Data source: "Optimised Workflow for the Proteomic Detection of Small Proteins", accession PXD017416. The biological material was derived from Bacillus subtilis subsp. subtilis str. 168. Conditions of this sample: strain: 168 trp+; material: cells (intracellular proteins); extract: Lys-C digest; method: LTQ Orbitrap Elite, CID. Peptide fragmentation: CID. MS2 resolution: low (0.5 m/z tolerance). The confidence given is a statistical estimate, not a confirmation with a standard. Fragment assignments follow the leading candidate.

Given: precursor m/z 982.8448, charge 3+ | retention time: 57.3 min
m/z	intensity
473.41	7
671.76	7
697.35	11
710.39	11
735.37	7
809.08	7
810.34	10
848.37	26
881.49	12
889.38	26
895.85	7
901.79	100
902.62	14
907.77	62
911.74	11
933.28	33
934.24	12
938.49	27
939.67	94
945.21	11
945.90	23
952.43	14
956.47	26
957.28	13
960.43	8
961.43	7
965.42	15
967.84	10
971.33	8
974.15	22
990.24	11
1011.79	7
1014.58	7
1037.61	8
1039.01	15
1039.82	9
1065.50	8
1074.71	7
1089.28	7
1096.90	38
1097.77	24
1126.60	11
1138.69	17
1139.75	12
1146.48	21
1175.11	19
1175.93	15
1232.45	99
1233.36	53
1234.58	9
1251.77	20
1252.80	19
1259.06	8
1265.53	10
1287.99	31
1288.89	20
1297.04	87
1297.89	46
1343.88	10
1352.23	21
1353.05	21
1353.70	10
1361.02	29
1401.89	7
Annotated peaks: y_4 = 473.41; y_6 +M[Oxidation]D = 735.37; y_7 +I = 848.37; y_9 +PE = 1074.71; y_17++ = 933.28; y_19++ +VI = 1039.01; y_20++ +N[Deamidated] = 1096.90; y_21++ +V = 1146.48; y_22++ +G = 1175.11; y_23++ +N[Deamidated] = 1232.45; y_24++ +E = 1297.04; y_25++ +Q = 1361.02; y_25+++ = 907.77; y_8-NH3 = 960.43; b_9-NH3 = 952.43; b_10-NH3 = 1065.50
Candidate sequences: {"LLQEN[Deamidated]GVN[Deamidated]VIGISEVTGFPEIM[Oxidation]DGRLK": 0.40, "something unlisted": 0.60}
Observed mass: 2945.513 Da